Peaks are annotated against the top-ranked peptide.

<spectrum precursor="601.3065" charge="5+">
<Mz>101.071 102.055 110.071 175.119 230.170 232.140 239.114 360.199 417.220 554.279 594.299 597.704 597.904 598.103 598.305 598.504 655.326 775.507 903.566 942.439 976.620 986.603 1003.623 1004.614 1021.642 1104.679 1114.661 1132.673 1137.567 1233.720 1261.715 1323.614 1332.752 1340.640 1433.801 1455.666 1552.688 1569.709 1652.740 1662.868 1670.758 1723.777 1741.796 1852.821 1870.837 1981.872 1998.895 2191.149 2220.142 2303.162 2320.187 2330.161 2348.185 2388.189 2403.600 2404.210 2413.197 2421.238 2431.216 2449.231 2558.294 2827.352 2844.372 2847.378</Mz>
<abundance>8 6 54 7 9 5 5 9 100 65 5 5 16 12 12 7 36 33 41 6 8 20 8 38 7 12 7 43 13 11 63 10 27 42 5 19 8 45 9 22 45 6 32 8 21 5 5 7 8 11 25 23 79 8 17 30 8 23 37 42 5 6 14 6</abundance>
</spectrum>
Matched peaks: Imm-Q at 101.071, Imm-E at 102.055, Imm-H at 110.071, y1 at 175.119, intact tag at 230.170, y2 at 232.140, internal TH at 239.114, y3 at 360.199, y4 at 417.220, y5 at 554.279, precursor-H2O 5+ at 597.704, precursor-NH3 5+ at 597.904, precursor-NH3 5+ isotope at 598.103, precursor-NH3 5+ 2nd isotope at 598.305, precursor-NH3 5+ 3rd isotope at 598.504, y6 at 655.326, b3 at 775.507, b4 at 903.566, y9 at 942.439, a5 at 976.620, b5-H2O at 986.603, b5 at 1004.614, a6 at 1104.679, b6-H2O at 1114.661, b6 at 1132.673, a7 at 1233.720, b7 at 1261.715, y12-NH3 at 1323.614, b8 at 1332.752, y12 at 1340.640, b9 at 1433.801, y13 at 1455.666, y14-NH3 at 1552.688, y14 at 1569.709, y15-H2O at 1652.740, b11 at 1662.868, y15 at 1670.758, y16-H2O at 1723.777, y16 at 1741.796, y17-H2O at 1852.821, y17 at 1870.837, y18-NH3 at 1981.872, y18 at 1998.895, a17 at 2320.187, b17-H2O at 2330.161, b17 at 2348.185, a18 at 2421.238, b18-H2O at 2431.216, b18 at 2449.231
Suggested sequence: [TMT6plex]-TSK[TMT6plex]QTQEATNDQNRGTETHGQGR, probability 0.99
PTMs: a TMT 6/10/11-plex tag on the N-terminus and a TMT 6/10/11-plex tag on K3 | Explained intensity: 89% | Backbone bonds with an ion: 16 of 22 | Protein match: Cornulin (CRNN, Q9UBG3) | Position in protein: 253-275

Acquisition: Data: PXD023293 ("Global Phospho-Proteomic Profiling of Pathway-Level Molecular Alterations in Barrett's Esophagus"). Taxon: Homo sapiens. Sample details: material: esophageal biopsy; multiplexed: Barrett's esophagus, paired adjacent normal and non-Barrett's control biopsies. Enzymatic digestion was performed using trypsin. For these measurements the instrument was Q Exactive HF-X. Where isotope peaks gave a fragment's charge, it was converted to its singly charged m/z.